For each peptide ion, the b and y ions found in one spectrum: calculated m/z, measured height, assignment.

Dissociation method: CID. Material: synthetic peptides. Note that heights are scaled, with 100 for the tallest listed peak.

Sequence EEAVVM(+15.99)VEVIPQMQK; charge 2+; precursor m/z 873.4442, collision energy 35
mass_to_charge=631.323 intensity=100 assignment=y5,
mass_to_charge=1115.565 intensity=48 assignment=b10,
mass_to_charge=744.407 intensity=25 assignment=y6,
mass_to_charge=429.198 intensity=21 assignment=b4,
mass_to_charge=1218.622 intensity=19 assignment=y10,
mass_to_charge=843.476 intensity=18 assignment=y7,
mass_to_charge=972.518 intensity=15 assignment=y8,
mass_to_charge=1002.481 intensity=15 assignment=b9,
mass_to_charge=1317.691 intensity=14 assignment=y11,
mass_to_charge=1071.587 intensity=12 assignment=y9,
mass_to_charge=774.370 intensity=8 assignment=b7,
mass_to_charge=528.266 intensity=7 assignment=b5,
mass_to_charge=659.349 intensity=6 assignment=y11^2,
mass_to_charge=903.413 intensity=5 assignment=b8,
mass_to_charge=675.302 intensity=4 assignment=b6,
mass_to_charge=708.883 intensity=3 assignment=y12^2,
mass_to_charge=330.130 intensity=2 assignment=b3,
mass_to_charge=406.212 intensity=2 assignment=y3,
mass_to_charge=422.241 intensity=2 assignment=y7^2,
mass_to_charge=536.297 intensity=2 assignment=y9^2,
mass_to_charge=808.923 intensity=2 assignment=y14^2,
mass_to_charge=1416.759 intensity=2 assignment=y12,
mass_to_charge=1471.717 intensity=2 assignment=b13,
mass_to_charge=1599.776 intensity=2 assignment=b14,
mass_to_charge=275.171 intensity=1 assignment=y2,
mass_to_charge=534.270 intensity=1 assignment=y4,
mass_to_charge=1212.618 intensity=1 assignment=b11,
mass_to_charge=1340.677 intensity=1 assignment=b12

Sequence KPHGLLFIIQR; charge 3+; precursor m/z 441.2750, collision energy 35
mass_to_charge=416.262 intensity=100 assignment=y3,
mass_to_charge=397.240 intensity=65 assignment=b7^2,
mass_to_charge=453.782 intensity=60 assignment=b8^2,
mass_to_charge=529.346 intensity=51 assignment=y4,
mass_to_charge=323.705 intensity=38 assignment=b6^2,
mass_to_charge=338.711 intensity=28 assignment=y5^2,
mass_to_charge=303.178 intensity=26 assignment=y2,
mass_to_charge=510.324 intensity=26 assignment=b9^2,
mass_to_charge=646.404 intensity=25 assignment=b6,
mass_to_charge=676.414 intensity=22 assignment=y5,
mass_to_charge=793.472 intensity=21 assignment=b7,
mass_to_charge=265.176 intensity=19 assignment=y4^2,
mass_to_charge=548.835 intensity=19 assignment=y9^2,
mass_to_charge=208.634 intensity=10 assignment=y3^2,
mass_to_charge=226.155 intensity=9 assignment=b2,
mass_to_charge=533.319 intensity=7 assignment=b5,
mass_to_charge=395.253 intensity=6 assignment=y6^2,
mass_to_charge=574.353 intensity=5 assignment=b10^2,
mass_to_charge=906.556 intensity=5 assignment=b8,
mass_to_charge=175.119 intensity=3 assignment=y1,
mass_to_charge=363.214 intensity=3 assignment=b3,
mass_to_charge=267.163 intensity=2 assignment=b5^2,
mass_to_charge=420.235 intensity=2 assignment=b4,
mass_to_charge=597.361 intensity=2 assignment=y10^2,
mass_to_charge=789.498 intensity=1 assignment=y6

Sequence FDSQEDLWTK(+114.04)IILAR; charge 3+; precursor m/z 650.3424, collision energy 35
mass_to_charge=843.962 intensity=100 assignment=y13^2,
mass_to_charge=472.324 intensity=51 assignment=y4,
mass_to_charge=585.408 intensity=35 assignment=y5,
mass_to_charge=464.801 intensity=28 assignment=y7^2,
mass_to_charge=359.240 intensity=27 assignment=y3,
mass_to_charge=557.840 intensity=23 assignment=y8^2,
mass_to_charge=835.347 intensity=21 assignment=b7,
mass_to_charge=901.476 intensity=21 assignment=y14^2,
mass_to_charge=736.417 intensity=16 assignment=y11^2,
mass_to_charge=414.277 intensity=12 assignment=y6^2,
mass_to_charge=263.103 intensity=11 assignment=b2,
mass_to_charge=614.382 intensity=11 assignment=y9^2,
mass_to_charge=1021.426 intensity=10 assignment=b8,
mass_to_charge=246.156 intensity=8 assignment=y2,
mass_to_charge=739.352 intensity=8 assignment=b11^2,
mass_to_charge=800.446 intensity=8 assignment=y12^2,
mass_to_charge=671.896 intensity=7 assignment=y10^2,
mass_to_charge=682.810 intensity=7 assignment=b10^2,
mass_to_charge=722.263 intensity=7 assignment=b6,
mass_to_charge=795.894 intensity=7 assignment=b12^2,
mass_to_charge=827.546 intensity=7 assignment=y6,
mass_to_charge=607.236 intensity=6 assignment=b5,
mass_to_charge=852.436 intensity=6 assignment=b13^2,
mass_to_charge=928.594 intensity=6 assignment=y7,
mass_to_charge=1122.474 intensity=3 assignment=b9,
mass_to_charge=350.135 intensity=2 assignment=b3,
mass_to_charge=478.193 intensity=2 assignment=b4,
mass_to_charge=887.954 intensity=2 assignment=b14^2,
mass_to_charge=1114.673 intensity=2 assignment=y8,
mass_to_charge=1364.612 intensity=1 assignment=b10

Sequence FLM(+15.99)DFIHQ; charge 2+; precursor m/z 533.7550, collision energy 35
mass_to_charge=806.350 intensity=100 assignment=y6,
mass_to_charge=659.315 intensity=32 assignment=y5,
mass_to_charge=460.720 intensity=27 assignment=b7^2,
mass_to_charge=261.160 intensity=22 assignment=b2,
mass_to_charge=403.679 intensity=22 assignment=y6^2,
mass_to_charge=284.135 intensity=18 assignment=y2,
mass_to_charge=397.219 intensity=13 assignment=y3,
mass_to_charge=920.433 intensity=13 assignment=b7,
mass_to_charge=544.288 intensity=11 assignment=y4,
mass_to_charge=783.375 intensity=11 assignment=b6,
mass_to_charge=523.222 intensity=10 assignment=b4,
mass_to_charge=408.195 intensity=8 assignment=b3,
mass_to_charge=670.291 intensity=7 assignment=b5,
mass_to_charge=919.434 intensity=4 assignment=y7